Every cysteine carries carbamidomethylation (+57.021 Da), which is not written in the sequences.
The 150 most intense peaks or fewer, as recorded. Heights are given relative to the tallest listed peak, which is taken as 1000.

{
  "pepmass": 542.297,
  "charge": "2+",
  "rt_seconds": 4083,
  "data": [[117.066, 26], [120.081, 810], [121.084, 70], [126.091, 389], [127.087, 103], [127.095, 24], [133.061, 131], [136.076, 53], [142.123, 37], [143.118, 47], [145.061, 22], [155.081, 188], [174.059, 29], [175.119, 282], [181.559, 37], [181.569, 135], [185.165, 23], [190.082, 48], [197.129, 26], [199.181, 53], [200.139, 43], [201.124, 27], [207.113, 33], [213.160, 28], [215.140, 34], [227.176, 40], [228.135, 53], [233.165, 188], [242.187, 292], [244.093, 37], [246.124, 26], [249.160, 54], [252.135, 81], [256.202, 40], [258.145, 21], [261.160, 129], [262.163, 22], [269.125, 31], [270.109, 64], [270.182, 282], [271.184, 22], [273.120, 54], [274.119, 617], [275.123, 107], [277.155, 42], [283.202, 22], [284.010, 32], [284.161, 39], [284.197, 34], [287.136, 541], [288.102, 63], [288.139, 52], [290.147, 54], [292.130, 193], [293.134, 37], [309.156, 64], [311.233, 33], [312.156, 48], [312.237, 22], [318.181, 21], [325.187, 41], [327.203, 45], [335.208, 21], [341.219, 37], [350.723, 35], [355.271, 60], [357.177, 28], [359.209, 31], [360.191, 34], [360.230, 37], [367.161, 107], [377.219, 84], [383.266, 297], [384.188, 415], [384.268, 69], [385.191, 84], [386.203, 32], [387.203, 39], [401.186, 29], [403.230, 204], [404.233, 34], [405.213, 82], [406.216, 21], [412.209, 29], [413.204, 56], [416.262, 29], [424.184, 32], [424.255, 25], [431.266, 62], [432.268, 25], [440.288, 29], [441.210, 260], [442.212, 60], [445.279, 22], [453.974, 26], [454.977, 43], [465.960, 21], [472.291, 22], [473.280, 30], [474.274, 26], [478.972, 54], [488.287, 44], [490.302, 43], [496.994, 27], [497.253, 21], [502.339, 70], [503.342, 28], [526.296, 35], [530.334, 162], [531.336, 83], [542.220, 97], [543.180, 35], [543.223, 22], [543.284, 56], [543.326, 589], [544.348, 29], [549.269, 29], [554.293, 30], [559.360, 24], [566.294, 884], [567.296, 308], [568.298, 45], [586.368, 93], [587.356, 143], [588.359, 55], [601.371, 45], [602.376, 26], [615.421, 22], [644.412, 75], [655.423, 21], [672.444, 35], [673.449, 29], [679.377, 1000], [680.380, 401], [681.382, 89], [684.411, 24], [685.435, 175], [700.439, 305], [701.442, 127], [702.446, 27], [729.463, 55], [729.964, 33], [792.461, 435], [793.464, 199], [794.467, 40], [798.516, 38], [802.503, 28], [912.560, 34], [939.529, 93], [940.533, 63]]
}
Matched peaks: 117.07 (a2), 120.08 (imm(F)), 121.08 (imm(F) isotope), 136.08 (imm(Y)), 145.06 (b2), 175.12 (y1), 199.18 (internal LL-CO), 227.18 (internal LL), 233.17 (internal FL-CO), 249.16 (internal LY-CO), 261.16 (internal FL), 262.16 (internal FL isotope), 273.12 (y2-NH3), 274.12 (b3-H2O), 275.12 (b3-H2O isotope), 277.16 (internal LY), 290.15 (y2), 292.13 (b3), 293.13 (b3 isotope), 377.22 (a4), 386.20 (y3-NH3), 387.20 (b4-H2O), 403.23 (y3), 404.23 (y3 isotope), 405.21 (b4), 406.22 (b4 isotope), 549.27 (y4-NH3), 566.29 (y4), 567.30 (y4 isotope), 568.30 (y4 2nd isotope), 679.38 (y5), 680.38 (y5 isotope), 681.38 (y5 2nd isotope), 792.46 (y6), 793.46 (y6 isotope), 794.47 (y6 2nd isotope), 939.53 (y7), 940.53 (y7 isotope)
Matches:
1) GSFLLYIDR - 0.99
Mods: none
Theoretical neutral mass: 1082.5760 Da
Explained intensity: 45%
Protein: 3-isopropylmalate dehydratase (LEU1, P07264)
Location: 28-36
Measured neutral mass: 1082.579 Da
Termini: one end was not made by the enzyme
Residues the ladder does not order: G1-S2

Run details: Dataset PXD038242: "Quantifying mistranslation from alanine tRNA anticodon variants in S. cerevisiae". This one is from Saccharomyces cerevisiae. The sample: material: cells; medium: medium lacking leucine and uracil. Proteins were proteolysed with trypsin. Run on Orbitrap Eclipse, fragmented with HCD.